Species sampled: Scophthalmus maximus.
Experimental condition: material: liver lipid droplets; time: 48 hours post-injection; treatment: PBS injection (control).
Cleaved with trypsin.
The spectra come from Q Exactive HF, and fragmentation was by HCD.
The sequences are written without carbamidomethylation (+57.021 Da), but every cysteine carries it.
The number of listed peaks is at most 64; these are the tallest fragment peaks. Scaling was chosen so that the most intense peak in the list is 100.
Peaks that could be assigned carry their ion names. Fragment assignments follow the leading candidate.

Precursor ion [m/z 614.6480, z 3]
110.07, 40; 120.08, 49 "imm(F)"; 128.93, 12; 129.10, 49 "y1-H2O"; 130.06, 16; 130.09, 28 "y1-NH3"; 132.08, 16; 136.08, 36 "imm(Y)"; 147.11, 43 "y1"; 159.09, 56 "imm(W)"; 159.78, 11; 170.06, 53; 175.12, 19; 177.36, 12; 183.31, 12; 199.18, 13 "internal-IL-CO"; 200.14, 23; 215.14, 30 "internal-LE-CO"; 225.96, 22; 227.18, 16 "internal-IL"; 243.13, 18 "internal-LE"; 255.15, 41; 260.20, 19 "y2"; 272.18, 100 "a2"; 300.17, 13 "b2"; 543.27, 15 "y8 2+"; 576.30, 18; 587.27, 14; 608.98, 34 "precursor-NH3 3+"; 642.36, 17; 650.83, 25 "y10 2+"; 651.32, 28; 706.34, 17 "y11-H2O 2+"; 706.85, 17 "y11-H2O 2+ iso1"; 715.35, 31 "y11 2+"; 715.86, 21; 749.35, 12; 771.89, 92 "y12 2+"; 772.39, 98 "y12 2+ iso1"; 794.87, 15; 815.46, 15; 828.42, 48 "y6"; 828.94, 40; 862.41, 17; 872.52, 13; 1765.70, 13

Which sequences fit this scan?
WILETNEKFEEYLK (high, 99%)

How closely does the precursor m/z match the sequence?
m/z calculated: 614.6488. Resulting error: -1.4 ppm.

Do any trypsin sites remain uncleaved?
1 missed: after K8.